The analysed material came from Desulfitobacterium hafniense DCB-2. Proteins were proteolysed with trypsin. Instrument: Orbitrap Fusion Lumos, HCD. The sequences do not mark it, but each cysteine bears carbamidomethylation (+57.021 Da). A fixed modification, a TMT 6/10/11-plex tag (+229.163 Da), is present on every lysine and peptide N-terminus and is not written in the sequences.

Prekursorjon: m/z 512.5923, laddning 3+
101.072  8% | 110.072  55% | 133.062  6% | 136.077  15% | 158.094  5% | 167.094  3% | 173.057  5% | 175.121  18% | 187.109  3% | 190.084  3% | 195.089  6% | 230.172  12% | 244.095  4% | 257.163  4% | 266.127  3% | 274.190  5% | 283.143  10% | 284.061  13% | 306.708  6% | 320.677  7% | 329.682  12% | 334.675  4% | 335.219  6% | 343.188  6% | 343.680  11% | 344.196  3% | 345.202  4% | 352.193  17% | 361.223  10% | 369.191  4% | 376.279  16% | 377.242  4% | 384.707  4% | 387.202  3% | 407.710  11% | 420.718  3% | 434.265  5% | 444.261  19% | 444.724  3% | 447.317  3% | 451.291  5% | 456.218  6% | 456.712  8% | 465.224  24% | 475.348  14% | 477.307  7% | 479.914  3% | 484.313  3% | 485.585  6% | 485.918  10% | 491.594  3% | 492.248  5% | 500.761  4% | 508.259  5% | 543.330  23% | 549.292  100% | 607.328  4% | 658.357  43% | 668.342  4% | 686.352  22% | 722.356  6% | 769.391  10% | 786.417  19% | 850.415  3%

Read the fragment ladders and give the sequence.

The 3+ precursor ion, m/z 512.5923, has neutral mass 1534.755 Da.

Take water plus a proton (19.018) as the start and read the y series from the C-terminus:
y1 175.121: +156.103 = R
y2 274.190: +99.069 = V
y3 361.223: +87.033 = S
y4 508.259: +147.036 = M(+15.99)
y5 607.328: +99.069 = V
y6 722.356: +115.028 = D
y7 850.415: +128.059 = Q
What remains between the final y ion and the whole peptide (MH+)? 685.35 = a gap, not read here

The b ladder begins at 1.007 (a proton) and is read from the N-terminus:
b1 377.242: +376.235 = F with the terminal +229.16
b2 434.265: +57.023 = G
b3 549.292: +115.027 = D
b4 686.352: +137.060 = H

Record: peptide FGDHQDVM(+15.99)SVR, matched; mass 1534.740 Da, calculated.

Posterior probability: 99%
Assigned peaks:
175.121  y1
274.190  y2
361.223  y3
508.259  y4
607.328  y5
722.356  y6
850.415  y7
377.242  b1
434.265  b2
549.292  b3
686.352  b4
343.680  b4(2+)
407.710  b5(2+)
465.224  b6(2+)
158.094  y1-NH3
257.163  y2-NH3
344.196  y3-NH3
444.261  y4-CH4SO
543.330  y5-CH4SO
786.417  y7-CH4SO
668.342  b4-H2O
334.675  b4-H2O(2+)
456.218  b6-H2O(2+)
456.712  b6-NH3(2+)
658.357  a4
173.057  internal GD
187.109  internal SV
244.095  internal QD
266.127  internal HQ
101.072  Imm-Q
110.072  Imm-H
230.172  intact tag